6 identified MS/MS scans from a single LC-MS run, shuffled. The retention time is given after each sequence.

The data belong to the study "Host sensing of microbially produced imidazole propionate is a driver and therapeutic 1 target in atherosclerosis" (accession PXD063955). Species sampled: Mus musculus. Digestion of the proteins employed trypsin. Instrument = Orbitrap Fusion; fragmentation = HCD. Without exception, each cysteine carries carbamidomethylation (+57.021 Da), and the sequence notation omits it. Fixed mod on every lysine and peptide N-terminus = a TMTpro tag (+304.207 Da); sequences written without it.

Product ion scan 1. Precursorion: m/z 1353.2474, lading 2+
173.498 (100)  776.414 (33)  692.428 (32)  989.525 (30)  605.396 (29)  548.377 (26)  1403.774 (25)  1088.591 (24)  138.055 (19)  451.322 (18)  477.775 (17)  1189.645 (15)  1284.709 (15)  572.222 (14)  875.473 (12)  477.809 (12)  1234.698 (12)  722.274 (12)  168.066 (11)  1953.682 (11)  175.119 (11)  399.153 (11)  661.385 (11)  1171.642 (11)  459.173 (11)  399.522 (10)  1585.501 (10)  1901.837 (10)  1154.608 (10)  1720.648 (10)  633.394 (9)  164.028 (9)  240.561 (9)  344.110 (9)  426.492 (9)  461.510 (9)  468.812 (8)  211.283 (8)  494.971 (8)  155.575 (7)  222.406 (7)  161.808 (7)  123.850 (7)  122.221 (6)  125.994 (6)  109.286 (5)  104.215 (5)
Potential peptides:
* GEGLDVNVTLPEGDISISGPK	99%
Fragment assignments:
173.498 (100) [?]  776.414 (33) [b(5)+]  692.428 (32) [y(4)+]  989.525 (30) [b(7)+]  605.396 (29) [y(3)+]  548.377 (26) [y(2)+]  1403.774 (25) [y(11)+]  1088.591 (24) [b(8)+]  138.055 (19) [?]  451.322 (18) [y(1)+]  477.775 (17) [?]  1189.645 (15) [b(9)+]  1284.709 (15) [b(10)-H2O+]  572.222 (14) [?]  875.473 (12) [?]  477.809 (12) [?]  1234.698 (12) [?]  722.274 (12) [?]  168.066 (11) [?]  1953.682 (11) [?]  175.119 (11) [?]  399.153 (11) [internal PEGD]  661.385 (11) [b(4)+]  1171.642 (11) [b(9)-H2O+]  459.173 (11) [?]  399.522 (10) [?]  1585.501 (10) [?]  1901.837 (10) [?]  1154.608 (10) [?]  1720.648 (10) [?]  633.394 (9) [a(4)+]  164.028 (9) [?]  240.561 (9) [?]  344.110 (9) [?]  426.492 (9) [?]  461.510 (9) [?]  468.812 (8) [?]  211.283 (8) [?]  494.971 (8) [?]  155.575 (7) [?]  222.406 (7) [?]  161.808 (7) [?]  123.850 (7) [?]  122.221 (6) [?]  125.994 (6) [?]  109.286 (5) [?]  104.215 (5) [?]
Elution time: 274.6 minutes

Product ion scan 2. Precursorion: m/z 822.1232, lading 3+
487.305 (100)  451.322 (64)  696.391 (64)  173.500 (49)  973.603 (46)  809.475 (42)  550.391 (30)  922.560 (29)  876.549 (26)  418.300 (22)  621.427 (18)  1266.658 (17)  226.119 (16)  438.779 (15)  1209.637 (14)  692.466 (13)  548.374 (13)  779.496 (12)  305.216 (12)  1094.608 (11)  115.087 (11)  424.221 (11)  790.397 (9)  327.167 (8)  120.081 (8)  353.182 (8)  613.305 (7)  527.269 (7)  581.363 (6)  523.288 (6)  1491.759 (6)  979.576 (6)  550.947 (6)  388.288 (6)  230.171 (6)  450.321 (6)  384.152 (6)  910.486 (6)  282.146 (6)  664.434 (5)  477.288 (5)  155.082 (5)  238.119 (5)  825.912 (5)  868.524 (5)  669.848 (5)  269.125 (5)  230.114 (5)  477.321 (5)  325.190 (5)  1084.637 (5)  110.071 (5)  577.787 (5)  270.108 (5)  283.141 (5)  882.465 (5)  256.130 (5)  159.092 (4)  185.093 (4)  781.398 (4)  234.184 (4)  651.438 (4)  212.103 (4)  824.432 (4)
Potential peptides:
* IYDILGDDGPQPPSAAVK	99%
Fragment assignments:
487.305 (100) [y(7)++]  451.322 (64) [y(1)+]  696.391 (64) [b(3)+]  173.500 (49) [?]  973.603 (46) [y(7)+]  809.475 (42) [b(4)+]  550.391 (30) [y(2)+]  922.560 (29) [b(5)+]  876.549 (26) [y(6)+]  418.300 (22) [b(1)+]  621.427 (18) [y(3)+]  1266.658 (17) [b(9)+]  226.119 (16) [internal PQ]  438.779 (15) [y(6)++]  1209.637 (14) [b(8)+]  692.466 (13) [y(4)+]  548.374 (13) [?]  779.496 (12) [y(5)+]  305.216 (12) [cleaved tag]  1094.608 (11) [b(7)+]  115.087 (11) [?]  424.221 (11) [internal PPSAA]  790.397 (9) [?]  327.167 (8) [internal PSAA]  120.081 (8) [?]  353.182 (8) [internal PPSA]  613.305 (7) [?]  527.269 (7) [?]  581.363 (6) [b(2)+]  523.288 (6) [internal PPSAAV]  1491.759 (6) [b(11)+]  979.576 (6) [b(6)+]  550.947 (6) [?]  388.288 (6) [?]  230.171 (6) [?]  450.321 (6) [?]  384.152 (6) [?]  910.486 (6) [?]  282.146 (6) [internal PPS]  664.434 (5) [?]  477.288 (5) [?]  155.082 (5) [internal GP]  238.119 (5) [internal PSA-H2O]  825.912 (5) [?]  868.524 (5) [?]  669.848 (5) [?]  269.125 (5) [?]  230.114 (5) [internal SAA]  477.321 (5) [?]  325.190 (5) [?]  1084.637 (5) [y(8)-NH3+]  110.071 (5) [?]  577.787 (5) [?]  270.108 (5) [internal DGP]  283.141 (5) [internal GPQ]  882.465 (5) [?]  256.130 (5) [internal PSA]  159.092 (4) [?]  185.093 (4) [internal PS]  781.398 (4) [?]  234.184 (4) [?]  651.438 (4) [?]  212.103 (4) [internal SAA-H2O]  824.432 (4) [?]
Elution time: 267.9 minutes

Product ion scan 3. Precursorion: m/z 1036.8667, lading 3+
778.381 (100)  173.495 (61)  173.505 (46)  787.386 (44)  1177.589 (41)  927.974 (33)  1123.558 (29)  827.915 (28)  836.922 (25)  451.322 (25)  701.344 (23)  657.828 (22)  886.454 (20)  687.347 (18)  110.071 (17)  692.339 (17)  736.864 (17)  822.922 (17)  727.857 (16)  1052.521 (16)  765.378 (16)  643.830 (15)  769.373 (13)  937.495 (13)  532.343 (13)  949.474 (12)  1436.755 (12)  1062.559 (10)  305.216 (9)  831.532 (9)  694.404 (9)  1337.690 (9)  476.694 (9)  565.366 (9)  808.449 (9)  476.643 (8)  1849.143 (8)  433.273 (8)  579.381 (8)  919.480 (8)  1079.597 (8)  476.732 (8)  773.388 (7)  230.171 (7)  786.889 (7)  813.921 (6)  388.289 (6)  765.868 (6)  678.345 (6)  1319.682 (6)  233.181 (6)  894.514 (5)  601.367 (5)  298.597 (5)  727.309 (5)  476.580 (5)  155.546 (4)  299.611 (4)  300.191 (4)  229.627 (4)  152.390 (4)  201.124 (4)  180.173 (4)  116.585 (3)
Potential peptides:
* QVCQELDHSATVVTIADENENK	99%
Fragment assignments:
778.381 (100) [b(11)-H2O++]  173.495 (61) [?]  173.505 (46) [?]  787.386 (44) [b(11)++]  1177.589 (41) [b(7)+]  927.974 (33) [b(14)-H2O++]  1123.558 (29) [y(7)+]  827.915 (28) [b(12)-H2O++]  836.922 (25) [b(12)++]  451.322 (25) [y(1)+]  701.344 (23) [b(9)++]  657.828 (22) [b(8)++]  886.454 (20) [b(13)++]  687.347 (18) [?]  110.071 (17) [immonium H]  692.339 (17) [b(9)-H2O++]  736.864 (17) [b(10)++]  822.922 (17) [?]  727.857 (16) [b(10)-H2O++]  1052.521 (16) [y(6)+]  765.378 (16) [?]  643.830 (15) [?]  769.373 (13) [?]  937.495 (13) [y(5)+]  532.343 (13) [b(2)+]  949.474 (12) [b(5)+]  1436.755 (12) [y(10)+]  1062.559 (10) [b(6)+]  305.216 (9) [cleaved tag]  831.532 (9) [?]  694.404 (9) [y(3)+]  1337.690 (9) [y(9)+]  476.694 (9) [?]  565.366 (9) [y(2)+]  808.449 (9) [y(4)+]  476.643 (8) [?]  1849.143 (8) [?]  433.273 (8) [b(1)+]  579.381 (8) [?]  919.480 (8) [y(5)-H2O+]  1079.597 (8) [?]  476.732 (8) [?]  773.388 (7) [?]  230.171 (7) [?]  786.889 (7) [?]  813.921 (6) [?]  388.289 (6) [?]  765.868 (6) [?]  678.345 (6) [?]  1319.682 (6) [y(9)-H2O+]  233.181 (6) [?]  894.514 (5) [?]  601.367 (5) [?]  298.597 (5) [?]  727.309 (5) [?]  476.580 (5) [?]  155.546 (4) [?]  299.611 (4) [?]  300.191 (4) [internal TVV]  229.627 (4) [?]  152.390 (4) [?]  201.124 (4) [internal TV]  180.173 (4) [?]  116.585 (3) [?]
Elution time: 153.9 minutes

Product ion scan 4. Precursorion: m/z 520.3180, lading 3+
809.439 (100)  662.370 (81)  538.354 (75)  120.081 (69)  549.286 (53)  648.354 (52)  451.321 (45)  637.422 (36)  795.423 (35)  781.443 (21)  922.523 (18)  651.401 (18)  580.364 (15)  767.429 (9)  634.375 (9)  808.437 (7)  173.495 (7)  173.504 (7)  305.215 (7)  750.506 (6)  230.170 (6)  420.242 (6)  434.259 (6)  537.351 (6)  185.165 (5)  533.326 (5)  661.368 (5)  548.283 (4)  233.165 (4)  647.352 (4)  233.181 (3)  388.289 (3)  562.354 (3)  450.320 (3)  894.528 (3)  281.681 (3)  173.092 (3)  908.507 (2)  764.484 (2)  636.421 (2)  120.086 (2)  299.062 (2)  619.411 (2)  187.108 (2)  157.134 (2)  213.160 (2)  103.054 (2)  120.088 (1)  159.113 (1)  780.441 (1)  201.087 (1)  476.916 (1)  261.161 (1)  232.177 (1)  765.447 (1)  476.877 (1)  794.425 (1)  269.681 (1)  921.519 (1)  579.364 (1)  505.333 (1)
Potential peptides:
* EDLFIVSK	99%
Fragment assignments:
809.439 (100) [b(4)+]  662.370 (81) [b(3)+]  538.354 (75) [y(2)+]  120.081 (69) [immonium F]  549.286 (53) [b(2)+]  648.354 (52) [?]  451.321 (45) [y(1)+]  637.422 (36) [y(3)+]  795.423 (35) [?]  781.443 (21) [a(4)+]  922.523 (18) [b(5)+]  651.401 (18) [?]  580.364 (15) [?]  767.429 (9) [?]  634.375 (9) [a(3)+]  808.437 (7) [?]  173.495 (7) [?]  173.504 (7) [?]  305.215 (7) [cleaved tag]  750.506 (6) [y(4)+]  230.170 (6) [?]  420.242 (6) [?]  434.259 (6) [b(1)+]  537.351 (6) [?]  185.165 (5) [internal IV-CO]  533.326 (5) [?]  661.368 (5) [?]  548.283 (4) [?]  233.165 (4) [internal LF-CO]  647.352 (4) [?]  233.181 (3) [?]  388.289 (3) [?]  562.354 (3) [?]  450.320 (3) [?]  894.528 (3) [a(5)+]  281.681 (3) [?]  173.092 (3) [?]  908.507 (2) [?]  764.484 (2) [?]  636.421 (2) [?]  120.086 (2) [?]  299.062 (2) [?]  619.411 (2) [y(3)-H2O+]  187.108 (2) [internal VS]  157.134 (2) [?]  213.160 (2) [internal IV]  103.054 (2) [?]  120.088 (1) [?]  159.113 (1) [internal VS-CO]  780.441 (1) [?]  201.087 (1) [?]  476.916 (1) [?]  261.161 (1) [internal LF]  232.177 (1) [?]  765.447 (1) [?]  476.877 (1) [?]  794.425 (1) [?]  269.681 (1) [y(2)++]  921.519 (1) [?]  579.364 (1) [?]  505.333 (1) [?]
Elution time: 205.1 minutes

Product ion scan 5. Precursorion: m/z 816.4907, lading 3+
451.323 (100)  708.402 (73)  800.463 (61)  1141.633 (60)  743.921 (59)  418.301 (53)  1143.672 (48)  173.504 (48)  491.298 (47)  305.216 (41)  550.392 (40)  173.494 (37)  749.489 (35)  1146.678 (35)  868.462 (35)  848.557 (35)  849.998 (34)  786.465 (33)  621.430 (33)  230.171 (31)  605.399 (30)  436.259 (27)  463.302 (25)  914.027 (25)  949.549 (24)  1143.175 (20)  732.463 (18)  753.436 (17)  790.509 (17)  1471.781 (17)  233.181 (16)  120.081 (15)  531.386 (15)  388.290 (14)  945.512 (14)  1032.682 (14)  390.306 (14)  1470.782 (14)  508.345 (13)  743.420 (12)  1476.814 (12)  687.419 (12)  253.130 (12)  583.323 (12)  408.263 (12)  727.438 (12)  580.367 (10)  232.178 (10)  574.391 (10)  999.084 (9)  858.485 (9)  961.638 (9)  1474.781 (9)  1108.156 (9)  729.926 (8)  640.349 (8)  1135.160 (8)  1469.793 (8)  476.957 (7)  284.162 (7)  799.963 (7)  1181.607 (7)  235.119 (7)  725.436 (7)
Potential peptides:
* MFGIDKDAIVQAVK	99%
Fragment assignments:
451.323 (100) [y(1)+]  708.402 (73) [b(7)++]  800.463 (61) [b(9)++]  1141.633 (60) [?]  743.921 (59) [b(8)++]  418.301 (53) [?]  1143.672 (48) [?]  173.504 (48) [?]  491.298 (47) [?]  305.216 (41) [cleaved tag]  550.392 (40) [y(2)+]  173.494 (37) [?]  749.489 (35) [y(4)+]  1146.678 (35) [?]  868.462 (35) [b(5)+]  848.557 (35) [y(5)+]  849.998 (34) [b(10)++]  786.465 (33) [?]  621.430 (33) [y(3)+]  230.171 (31) [?]  605.399 (30) [?]  436.259 (27) [b(1)+]  463.302 (25) [?]  914.027 (25) [b(11)++]  949.549 (24) [b(12)++]  1143.175 (20) [?]  732.463 (18) [y(4)-NH3+]  753.436 (17) [b(4)+]  790.509 (17) [y(9)++]  1471.781 (17) [?]  233.181 (16) [?]  120.081 (15) [immonium F]  531.386 (15) [?]  388.290 (14) [?]  945.512 (14) [?]  1032.682 (14) [y(7)+]  390.306 (14) [?]  1470.782 (14) [?]  508.345 (13) [?]  743.420 (12) [?]  1476.814 (12) [?]  687.419 (12) [?]  253.130 (12) [?]  583.323 (12) [b(2)+]  408.263 (12) [a(1)+]  727.438 (12) [?]  580.367 (10) [?]  232.178 (10) [?]  574.391 (10) [?]  999.084 (9) [b(13)++]  858.485 (9) [?]  961.638 (9) [y(6)+]  1474.781 (9) [?]  1108.156 (9) [?]  729.926 (8) [?]  640.349 (8) [b(3)+]  1135.160 (8) [?]  1469.793 (8) [?]  476.957 (7) [?]  284.162 (7) [?]  799.963 (7) [?]  1181.607 (7) [?]  235.119 (7) [?]  725.436 (7) [a(4)+]
Elution time: 267.8 minutes

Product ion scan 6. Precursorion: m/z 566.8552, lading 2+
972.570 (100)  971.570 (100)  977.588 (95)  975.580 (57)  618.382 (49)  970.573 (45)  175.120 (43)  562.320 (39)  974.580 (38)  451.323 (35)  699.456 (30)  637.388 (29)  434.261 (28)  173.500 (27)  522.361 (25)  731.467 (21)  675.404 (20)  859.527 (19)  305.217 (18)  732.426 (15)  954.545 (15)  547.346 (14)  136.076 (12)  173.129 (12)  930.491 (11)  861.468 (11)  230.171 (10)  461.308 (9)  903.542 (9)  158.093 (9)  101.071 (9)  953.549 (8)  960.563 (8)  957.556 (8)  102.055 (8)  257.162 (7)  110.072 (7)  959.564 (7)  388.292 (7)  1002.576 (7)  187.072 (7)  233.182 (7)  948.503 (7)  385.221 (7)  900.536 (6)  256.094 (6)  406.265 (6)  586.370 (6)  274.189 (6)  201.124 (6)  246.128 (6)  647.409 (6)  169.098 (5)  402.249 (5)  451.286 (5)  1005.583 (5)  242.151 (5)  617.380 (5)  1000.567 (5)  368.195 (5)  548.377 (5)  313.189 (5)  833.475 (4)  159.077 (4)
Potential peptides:
* ELAIQVR	99%
Fragment assignments:
972.570 (100) [?]  971.570 (100) [?]  977.588 (95) [?]  975.580 (57) [?]  618.382 (49) [b(3)+]  970.573 (45) [?]  175.120 (43) [y(1)+]  562.320 (39) [?]  974.580 (38) [?]  451.323 (35) [?]  699.456 (30) [y(6)+]  637.388 (29) [?]  434.261 (28) [b(1)+]  173.500 (27) [?]  522.361 (25) [?]  731.467 (21) [b(4)+]  675.404 (20) [?]  859.527 (19) [b(5)+]  305.217 (18) [cleaved tag]  732.426 (15) [?]  954.545 (15) [?]  547.346 (14) [b(2)+]  136.076 (12) [?]  173.129 (12) [?]  930.491 (11) [?]  861.468 (11) [?]  230.171 (10) [?]  461.308 (9) [?]  903.542 (9) [?]  158.093 (9) [y(1)-NH3+]  101.071 (9) [immonium Q]  953.549 (8) [?]  960.563 (8) [?]  957.556 (8) [?]  102.055 (8) [immonium E]  257.162 (7) [y(2)-NH3+]  110.072 (7) [?]  959.564 (7) [?]  388.292 (7) [?]  1002.576 (7) [?]  187.072 (7) [?]  233.182 (7) [?]  948.503 (7) [?]  385.221 (7) [y(3)-NH3+]  900.536 (6) [?]  256.094 (6) [?]  406.265 (6) [a(1)+]  586.370 (6) [y(5)+]  274.189 (6) [y(2)+]  201.124 (6) [?]  246.128 (6) [?]  647.409 (6) [?]  169.098 (5) [?]  402.249 (5) [y(3)+]  451.286 (5) [?]  1005.583 (5) [?]  242.151 (5) [?]  617.380 (5) [?]  1000.567 (5) [?]  368.195 (5) [?]  548.377 (5) [?]  313.189 (5) [internal AIQ]  833.475 (4) [?]  159.077 (4) [?]
Another precursor seems to contribute: EQLGESIDAK, charge 3, m/z 566.66; its peaks: y(1)+ 451.323, y(2)+ 522.361, b(2)+ 562.320, y(3)+ 637.388, b(3)+ 675.404, b(4)+ 732.426, b(5)+ 861.468, b(6)+ 948.503
Elution time: 113.8 minutes